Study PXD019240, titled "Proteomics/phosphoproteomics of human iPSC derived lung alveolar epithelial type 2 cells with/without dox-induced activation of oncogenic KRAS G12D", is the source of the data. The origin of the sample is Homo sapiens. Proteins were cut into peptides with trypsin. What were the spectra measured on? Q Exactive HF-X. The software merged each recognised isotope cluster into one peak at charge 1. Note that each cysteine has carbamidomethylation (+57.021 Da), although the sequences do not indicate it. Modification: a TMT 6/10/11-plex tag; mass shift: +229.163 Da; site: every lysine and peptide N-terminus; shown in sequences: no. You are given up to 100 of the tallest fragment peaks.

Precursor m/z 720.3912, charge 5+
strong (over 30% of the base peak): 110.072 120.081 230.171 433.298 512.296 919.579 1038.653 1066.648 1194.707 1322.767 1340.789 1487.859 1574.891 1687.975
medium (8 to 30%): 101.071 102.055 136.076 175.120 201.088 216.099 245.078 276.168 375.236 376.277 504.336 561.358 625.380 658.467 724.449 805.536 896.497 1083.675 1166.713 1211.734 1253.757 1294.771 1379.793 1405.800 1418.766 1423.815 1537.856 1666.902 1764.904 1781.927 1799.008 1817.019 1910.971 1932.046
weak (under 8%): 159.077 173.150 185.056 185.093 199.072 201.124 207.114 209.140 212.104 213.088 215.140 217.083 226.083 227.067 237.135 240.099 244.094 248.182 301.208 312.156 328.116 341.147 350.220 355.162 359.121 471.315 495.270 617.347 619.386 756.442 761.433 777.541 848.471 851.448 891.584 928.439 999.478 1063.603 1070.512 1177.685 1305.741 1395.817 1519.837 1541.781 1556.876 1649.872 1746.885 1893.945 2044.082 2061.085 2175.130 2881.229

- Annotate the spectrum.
  y1 +R (175.12) | y2 +T (276.17) | y3 +V (375.24) | y4 +H (512.30) | y5 +I (625.38) | y6 +V (724.45) | y8 +GD (896.50) | y9 +K (1253.76) | y10 +S (1340.79) | y11 +F (1487.86) | y12 +S (1574.89) | y13 +L (1687.98) | y14 +E (1817.02) | y15 +D (1932.05) | y16 +E (2061.09) | y17 +N (2175.13) | b1 +A (301.21) | b2 +K (658.47) | b3 +F (805.54) | b4 +N (919.58) | b5 +F (1066.65) | b6 +Q (1194.71) | b7 +Q (1322.77) | b8 +T (1423.82) | b9 +N (1537.86) | b10 +E (1666.90) | b11 +D (1781.93) | b12 +E (1910.97) | y4-NH3 (495.27) | y12-H2O (1556.88) | y14-H2O (1799.01) | b6-NH3 (1177.69) | b7-NH3 (1305.74) | b8-H2O (1405.80) | b9-H2O (1519.84) | b10-NH3 (1649.87) | b11-NH3 (1764.90) | b12-NH3 (1893.95) | a3 (777.54) | a4 (891.58) | a5 (1038.65) | a6 (1166.71) | a7 (1294.77) | a8 (1395.82) | int(LS) (201.12) | int(HV-CO) (209.14) | int(TN) (216.10) | int(ED-CO) (217.08) | int(NE-H2O) (226.08) | int(ED-H2O) (227.07) | int(HV) (237.14) | int(NE) (244.09) | int(ED) (245.08) | int(VIH) (350.22) | int(NED) (359.12) | int(SKGD) (617.35) | int(KFN) (619.39) | immonium Q (101.07) | immonium E (102.06) | immonium H (110.07) | immonium F (120.08) | intact tag (230.17)

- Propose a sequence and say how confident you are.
  * AKFNFQQTNEDELSFSKGDVIHVTR (confident, 99%)

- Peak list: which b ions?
  b1, b2, b3, b4, b5, b6, b7, b8, b9, b10, b11 and b12.

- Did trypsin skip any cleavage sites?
  2, C-terminal to K2 and K17.

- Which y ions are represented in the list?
  y1, y2, y3, y4, y5, y6, y8, y9, y10, y11, y12, y13, y14, y15, y16 and y17.